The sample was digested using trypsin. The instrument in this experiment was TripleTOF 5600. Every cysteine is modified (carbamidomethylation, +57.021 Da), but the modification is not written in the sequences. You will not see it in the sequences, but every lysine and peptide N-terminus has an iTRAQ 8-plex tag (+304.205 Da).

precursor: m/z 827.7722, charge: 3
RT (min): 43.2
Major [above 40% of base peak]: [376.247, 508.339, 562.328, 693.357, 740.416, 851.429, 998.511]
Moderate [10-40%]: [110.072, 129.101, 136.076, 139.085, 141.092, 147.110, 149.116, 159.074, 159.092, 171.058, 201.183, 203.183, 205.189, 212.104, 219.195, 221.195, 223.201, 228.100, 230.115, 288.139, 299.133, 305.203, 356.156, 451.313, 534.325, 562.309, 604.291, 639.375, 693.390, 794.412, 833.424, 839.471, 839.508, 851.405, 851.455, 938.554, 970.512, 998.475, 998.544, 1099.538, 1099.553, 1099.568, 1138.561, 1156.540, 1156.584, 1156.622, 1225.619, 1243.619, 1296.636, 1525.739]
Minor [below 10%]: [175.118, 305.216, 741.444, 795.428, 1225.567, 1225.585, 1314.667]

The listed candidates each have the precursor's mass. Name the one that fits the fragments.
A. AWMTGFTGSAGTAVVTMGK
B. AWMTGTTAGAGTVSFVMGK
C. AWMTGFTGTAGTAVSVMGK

Candidate A.

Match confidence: firm
Assigned peaks: 451.31 (y1); 508.34 (y2); 639.38 (y3); 740.42 (y4); 839.51 (y5); 938.55 (y6); 376.25 (b1); 562.33 (b2); 693.36 (b3); 794.41 (b4); 851.43 (b5); 998.51 (b6); 1099.55 (b7); 1156.58 (b8); 1243.62 (b9); 1314.67 (b10); 833.42 (b5-18); 1138.56 (b8-18); 1225.59 (b9-18); 1296.64 (b10-18); 1525.74 (b13-18); 534.33 (a2); 970.51 (a6); 159.07 (internal-TG); 212.10 (internal-AGT-18); 230.12 (internal-AGT); 159.09 (imm(W))